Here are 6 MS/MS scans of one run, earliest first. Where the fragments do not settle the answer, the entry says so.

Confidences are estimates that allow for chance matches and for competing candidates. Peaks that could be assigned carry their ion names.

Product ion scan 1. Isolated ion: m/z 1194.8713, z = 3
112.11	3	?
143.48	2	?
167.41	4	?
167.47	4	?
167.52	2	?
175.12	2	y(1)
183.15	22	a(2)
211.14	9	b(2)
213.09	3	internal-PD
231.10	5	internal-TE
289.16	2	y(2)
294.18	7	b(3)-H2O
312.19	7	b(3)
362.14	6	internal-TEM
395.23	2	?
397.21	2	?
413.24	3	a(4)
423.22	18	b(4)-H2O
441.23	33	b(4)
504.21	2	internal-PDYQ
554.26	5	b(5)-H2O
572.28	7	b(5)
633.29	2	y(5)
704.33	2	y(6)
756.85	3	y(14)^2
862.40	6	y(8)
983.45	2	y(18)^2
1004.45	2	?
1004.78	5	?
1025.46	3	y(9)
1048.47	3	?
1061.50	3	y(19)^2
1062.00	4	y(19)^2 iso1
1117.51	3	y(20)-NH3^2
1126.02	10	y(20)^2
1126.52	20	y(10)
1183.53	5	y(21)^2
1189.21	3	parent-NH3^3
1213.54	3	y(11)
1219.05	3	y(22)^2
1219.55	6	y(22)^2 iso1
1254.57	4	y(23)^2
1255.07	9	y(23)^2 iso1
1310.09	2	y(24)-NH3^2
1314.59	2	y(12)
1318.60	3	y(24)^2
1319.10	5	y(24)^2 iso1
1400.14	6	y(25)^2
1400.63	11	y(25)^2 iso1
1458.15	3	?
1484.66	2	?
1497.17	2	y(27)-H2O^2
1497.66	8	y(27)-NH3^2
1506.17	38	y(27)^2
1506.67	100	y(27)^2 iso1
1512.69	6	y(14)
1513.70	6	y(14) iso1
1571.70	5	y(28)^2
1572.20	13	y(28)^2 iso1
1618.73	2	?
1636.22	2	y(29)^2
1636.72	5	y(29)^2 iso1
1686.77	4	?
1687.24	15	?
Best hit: [Delta:H(2)C(2)]-ALTEMPDYQAADERPNNQPTTSTYGTANTENR
ID confidence: very likely, 85%
Measured neutral mass: 3581.592 Da | Residues whose order the peaks leave open: A1-L2, P6-D7, P15-Q18, P19-T20, G25-T26, N28-E30

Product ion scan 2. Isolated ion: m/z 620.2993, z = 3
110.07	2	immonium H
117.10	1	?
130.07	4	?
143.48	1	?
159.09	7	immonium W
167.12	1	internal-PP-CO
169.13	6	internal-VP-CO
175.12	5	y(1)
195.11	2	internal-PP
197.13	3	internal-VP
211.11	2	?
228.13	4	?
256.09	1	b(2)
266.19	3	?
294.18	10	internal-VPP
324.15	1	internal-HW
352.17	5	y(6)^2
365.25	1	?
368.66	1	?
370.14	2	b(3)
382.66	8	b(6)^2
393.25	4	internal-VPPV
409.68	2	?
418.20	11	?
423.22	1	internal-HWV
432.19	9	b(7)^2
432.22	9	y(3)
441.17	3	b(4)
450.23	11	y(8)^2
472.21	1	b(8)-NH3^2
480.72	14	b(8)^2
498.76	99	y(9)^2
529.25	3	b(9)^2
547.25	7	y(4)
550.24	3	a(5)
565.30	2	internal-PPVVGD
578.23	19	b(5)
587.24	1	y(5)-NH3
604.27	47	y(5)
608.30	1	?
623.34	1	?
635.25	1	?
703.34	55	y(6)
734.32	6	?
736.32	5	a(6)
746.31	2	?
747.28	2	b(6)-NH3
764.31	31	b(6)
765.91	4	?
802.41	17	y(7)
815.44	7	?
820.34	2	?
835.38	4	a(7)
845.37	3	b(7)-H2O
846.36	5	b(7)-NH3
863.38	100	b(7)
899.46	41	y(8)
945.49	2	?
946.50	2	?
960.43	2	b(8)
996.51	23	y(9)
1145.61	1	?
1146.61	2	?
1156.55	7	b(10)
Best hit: [Delta:H(2)C(2)]-NDNAHWVPPVVGDQER
ID confidence: very likely, 85%
Measured neutral mass: 1857.876 Da | Residues whose order the peaks leave open: N1-D2, Q14-E15

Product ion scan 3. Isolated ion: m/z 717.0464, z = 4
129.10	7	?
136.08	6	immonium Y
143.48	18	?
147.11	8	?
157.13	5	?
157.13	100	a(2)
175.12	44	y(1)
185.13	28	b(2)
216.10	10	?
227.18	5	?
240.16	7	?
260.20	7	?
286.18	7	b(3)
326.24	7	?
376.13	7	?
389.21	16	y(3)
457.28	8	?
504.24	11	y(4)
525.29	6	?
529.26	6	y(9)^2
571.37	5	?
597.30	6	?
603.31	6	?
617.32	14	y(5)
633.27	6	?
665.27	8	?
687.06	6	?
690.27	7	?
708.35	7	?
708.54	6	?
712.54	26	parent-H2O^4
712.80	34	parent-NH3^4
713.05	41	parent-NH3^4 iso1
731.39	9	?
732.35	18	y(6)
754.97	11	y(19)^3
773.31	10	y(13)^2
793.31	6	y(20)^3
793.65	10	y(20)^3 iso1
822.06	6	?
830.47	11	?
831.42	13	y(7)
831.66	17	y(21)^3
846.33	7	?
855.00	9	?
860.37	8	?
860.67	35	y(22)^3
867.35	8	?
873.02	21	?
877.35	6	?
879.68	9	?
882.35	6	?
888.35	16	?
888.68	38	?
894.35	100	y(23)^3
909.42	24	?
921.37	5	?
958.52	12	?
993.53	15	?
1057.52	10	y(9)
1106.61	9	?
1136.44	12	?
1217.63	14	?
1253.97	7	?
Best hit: ALTSDDDRPYADTDSM[Oxidation]PEVDLDVDR with a calcium ion in place of two protons (+37.947 Da) (unlocalised)
ID confidence: very likely, 90%
Measured neutral mass: 2864.156 Da

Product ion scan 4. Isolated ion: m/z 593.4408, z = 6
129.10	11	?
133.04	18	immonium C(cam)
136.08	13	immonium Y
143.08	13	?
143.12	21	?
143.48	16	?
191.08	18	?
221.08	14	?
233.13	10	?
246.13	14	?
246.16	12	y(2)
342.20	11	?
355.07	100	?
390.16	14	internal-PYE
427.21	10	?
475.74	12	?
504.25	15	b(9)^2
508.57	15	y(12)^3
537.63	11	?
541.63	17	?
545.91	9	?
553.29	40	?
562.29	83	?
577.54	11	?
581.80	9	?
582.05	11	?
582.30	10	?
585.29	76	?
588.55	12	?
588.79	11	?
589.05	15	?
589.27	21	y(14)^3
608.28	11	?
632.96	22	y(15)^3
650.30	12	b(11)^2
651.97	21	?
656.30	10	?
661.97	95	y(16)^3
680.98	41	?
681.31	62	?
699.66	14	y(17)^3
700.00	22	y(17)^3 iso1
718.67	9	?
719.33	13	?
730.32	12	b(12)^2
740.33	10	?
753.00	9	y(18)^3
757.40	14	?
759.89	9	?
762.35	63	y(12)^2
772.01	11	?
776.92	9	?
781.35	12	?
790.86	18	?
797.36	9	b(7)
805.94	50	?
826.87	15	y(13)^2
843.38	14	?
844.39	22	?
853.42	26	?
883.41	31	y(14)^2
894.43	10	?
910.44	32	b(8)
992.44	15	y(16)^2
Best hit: MTDGH[Carbamidomethyl]VVLPYEC[Carbamidomethyl]ISMIEPHREAYEEHEAR
ID confidence: long shot, 15%
Next best: MTDGHVVLPYE[Carbamidomethyl]C[Carbamidomethyl]ISMIEPHREAYEEHEAR, long shot, 10%; MTD[Carbamidomethyl]GHVVLPYEC[Carbamidomethyl]ISMIEPHREAYEEHEAR, long shot, 5%
Measured neutral mass: 3554.601 Da

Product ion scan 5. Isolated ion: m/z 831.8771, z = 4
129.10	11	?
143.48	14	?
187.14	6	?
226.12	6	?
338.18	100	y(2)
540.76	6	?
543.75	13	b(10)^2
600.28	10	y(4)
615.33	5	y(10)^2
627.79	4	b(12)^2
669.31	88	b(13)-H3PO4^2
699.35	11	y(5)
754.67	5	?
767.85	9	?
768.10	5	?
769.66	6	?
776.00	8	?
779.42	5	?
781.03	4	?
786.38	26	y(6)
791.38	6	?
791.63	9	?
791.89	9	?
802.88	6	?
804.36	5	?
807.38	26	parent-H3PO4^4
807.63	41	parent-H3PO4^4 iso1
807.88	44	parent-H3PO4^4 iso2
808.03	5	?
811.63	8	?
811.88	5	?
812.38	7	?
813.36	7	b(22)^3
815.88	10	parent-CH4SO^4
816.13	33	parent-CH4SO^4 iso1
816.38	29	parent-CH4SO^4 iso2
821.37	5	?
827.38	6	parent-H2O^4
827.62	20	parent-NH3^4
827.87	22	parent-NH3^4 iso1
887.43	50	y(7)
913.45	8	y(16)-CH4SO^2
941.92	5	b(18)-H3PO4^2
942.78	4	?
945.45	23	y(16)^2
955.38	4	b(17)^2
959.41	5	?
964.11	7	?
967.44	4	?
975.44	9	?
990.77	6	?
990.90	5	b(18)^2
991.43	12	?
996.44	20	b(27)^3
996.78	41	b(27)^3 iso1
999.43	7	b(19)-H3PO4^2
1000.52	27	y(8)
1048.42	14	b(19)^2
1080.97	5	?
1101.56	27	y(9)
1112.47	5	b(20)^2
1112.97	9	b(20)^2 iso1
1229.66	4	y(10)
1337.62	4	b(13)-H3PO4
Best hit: AADDRNETGRPAT[Phospho]PTM[Oxidation]EADKTLTSVFDYR
ID confidence: very likely, 85%
Measured neutral mass: 3323.479 Da | Residues whose order the peaks leave open: A1-R10, P11-A12, P14-E17, F26-D27, Y28-R29

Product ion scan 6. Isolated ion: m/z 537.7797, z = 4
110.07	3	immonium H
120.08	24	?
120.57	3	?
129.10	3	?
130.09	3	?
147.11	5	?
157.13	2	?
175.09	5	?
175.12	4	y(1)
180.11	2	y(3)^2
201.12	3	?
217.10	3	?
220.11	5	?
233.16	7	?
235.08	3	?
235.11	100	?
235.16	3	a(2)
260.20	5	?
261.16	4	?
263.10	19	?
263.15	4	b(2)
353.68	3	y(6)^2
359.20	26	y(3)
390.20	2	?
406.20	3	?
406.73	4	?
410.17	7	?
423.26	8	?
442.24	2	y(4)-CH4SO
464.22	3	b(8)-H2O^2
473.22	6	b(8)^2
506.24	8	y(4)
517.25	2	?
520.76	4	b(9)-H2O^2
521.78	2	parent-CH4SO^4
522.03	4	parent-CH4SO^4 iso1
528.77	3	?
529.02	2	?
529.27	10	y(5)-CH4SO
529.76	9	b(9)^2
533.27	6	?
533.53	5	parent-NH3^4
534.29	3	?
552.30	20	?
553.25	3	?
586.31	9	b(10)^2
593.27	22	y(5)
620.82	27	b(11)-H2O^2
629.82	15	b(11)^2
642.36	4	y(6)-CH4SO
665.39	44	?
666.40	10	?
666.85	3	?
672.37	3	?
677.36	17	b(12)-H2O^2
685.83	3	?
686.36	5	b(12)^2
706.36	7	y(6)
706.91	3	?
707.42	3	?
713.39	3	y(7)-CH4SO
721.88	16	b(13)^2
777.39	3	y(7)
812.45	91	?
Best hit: [Delta:H(2)C(2)]-VHINGC[Carbamidomethyl]HTLLSLALSM[Oxidation]PSR
ID confidence: very likely, 85%
Measured neutral mass: 2147.090 Da | Residues whose order the peaks leave open: V1-H2, I3-T8, P17-S18

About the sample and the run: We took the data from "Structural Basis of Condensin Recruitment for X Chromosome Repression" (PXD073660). Material from Caenorhabditis elegans was analysed. Sample conditions: treatment: BS3 cross-linking; dose: 0.5 mM BS3; extract: in-gel trypsin digest of cross-linked bands. Digestion was done with trypsin. The instrument used was Orbitrap Ascend.